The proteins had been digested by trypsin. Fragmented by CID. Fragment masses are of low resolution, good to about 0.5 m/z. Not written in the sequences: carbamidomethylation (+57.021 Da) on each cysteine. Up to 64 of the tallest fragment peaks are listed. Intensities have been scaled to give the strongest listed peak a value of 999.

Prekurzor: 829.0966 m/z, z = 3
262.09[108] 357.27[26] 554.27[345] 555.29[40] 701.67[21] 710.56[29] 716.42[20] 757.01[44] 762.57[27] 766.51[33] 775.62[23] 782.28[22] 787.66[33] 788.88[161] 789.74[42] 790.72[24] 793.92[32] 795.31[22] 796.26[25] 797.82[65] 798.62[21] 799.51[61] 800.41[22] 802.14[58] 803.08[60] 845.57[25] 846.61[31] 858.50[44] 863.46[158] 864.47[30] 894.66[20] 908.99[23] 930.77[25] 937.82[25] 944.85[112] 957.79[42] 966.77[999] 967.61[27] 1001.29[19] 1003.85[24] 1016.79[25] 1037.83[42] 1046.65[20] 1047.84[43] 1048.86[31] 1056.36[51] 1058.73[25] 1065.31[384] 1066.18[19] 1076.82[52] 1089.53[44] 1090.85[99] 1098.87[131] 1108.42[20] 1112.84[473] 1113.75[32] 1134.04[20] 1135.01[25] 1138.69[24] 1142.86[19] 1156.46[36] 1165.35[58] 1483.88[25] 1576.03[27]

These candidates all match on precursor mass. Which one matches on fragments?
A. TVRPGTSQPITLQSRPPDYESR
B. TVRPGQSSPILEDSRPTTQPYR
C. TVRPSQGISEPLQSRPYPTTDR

The answer is A. Matching b and y ions: 16 for A, 7 for B and 8 for C.

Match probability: 99%
Assignments:
262.09	y2
554.27	y4
766.51	y6
863.46	y7
1016.79	y18(2+)
1065.31	y19(2+)
357.27	b3
1138.69	b11
908.99	b17(2+)
966.77	b18(2+)
1112.84	b20(2+)
1089.53	y9-NH3
555.29	y4 13C
864.47	y7 13C